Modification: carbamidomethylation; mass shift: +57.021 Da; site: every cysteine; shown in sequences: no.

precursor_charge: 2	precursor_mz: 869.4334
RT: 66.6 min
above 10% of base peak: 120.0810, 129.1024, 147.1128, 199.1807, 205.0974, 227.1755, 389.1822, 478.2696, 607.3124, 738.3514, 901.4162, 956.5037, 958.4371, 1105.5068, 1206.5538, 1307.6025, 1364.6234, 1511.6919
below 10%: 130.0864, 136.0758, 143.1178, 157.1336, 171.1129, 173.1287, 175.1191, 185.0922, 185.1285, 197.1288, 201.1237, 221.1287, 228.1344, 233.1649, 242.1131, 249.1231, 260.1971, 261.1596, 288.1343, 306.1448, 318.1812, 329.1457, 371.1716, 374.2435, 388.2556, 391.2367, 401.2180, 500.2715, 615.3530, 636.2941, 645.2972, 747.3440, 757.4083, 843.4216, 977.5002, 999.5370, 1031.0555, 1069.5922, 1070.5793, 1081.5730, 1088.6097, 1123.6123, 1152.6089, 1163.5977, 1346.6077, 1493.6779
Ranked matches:
1. LIFGTTFGYMESMLK (confidence 99%)
Elemental formula: C81H124N16O22S2
Intensity explained: 79%
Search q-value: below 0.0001
Neutral mass: 1736.852 Da
Residues whose order the peaks leave open: none
Assignments: 147.1128 y1 | 260.1971 y2 | 391.2367 y3 | 478.2696 y4 | 607.3124 y5 | 738.3514 y6 | 901.4162 y7 | 958.4371 y8 | 1105.5068 y9 | 1206.5538 y10 | 1307.6025 y11 | 1364.6234 y12 | 1511.6919 y13 | 227.1755 b2 | 374.2435 b3 | 129.1024 y1-H2O | 130.0864 y1-NH3 | 645.2972 y11-H2O++ | 1346.6077 y12-H2O | 1493.6779 y13-H2O | 747.3440 y13-H2O++ | 615.3530 b6-H2O | 199.1807 a2 | 205.0974 int. FG | 221.1287 int. TF-CO | 233.1649 int. IF-CO | 249.1231 int. TF | 261.1596 int. IF | 288.1343 int. FGT-H2O | 306.1448 int. FGT | 318.1812 int. IFG | 120.0810 imm F | 136.0758 imm Y

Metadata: Source organism: Cupriavidus necator H16. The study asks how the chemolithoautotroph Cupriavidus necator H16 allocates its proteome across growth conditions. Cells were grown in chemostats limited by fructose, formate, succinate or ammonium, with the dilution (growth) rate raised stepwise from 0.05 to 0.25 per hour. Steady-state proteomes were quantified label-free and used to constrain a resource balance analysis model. Sample conditions: strain: H16 (DSM 428); genome: GCA_000009285.2; material: whole cells; setting: chemostat steady state; medium: minimal medium, ammonium limitation (fructose carbon source); dilution rate: 0.20 per hour. Digestion: trypsin. Recorded with HCD fragmentation (instrument: Q Exactive HF).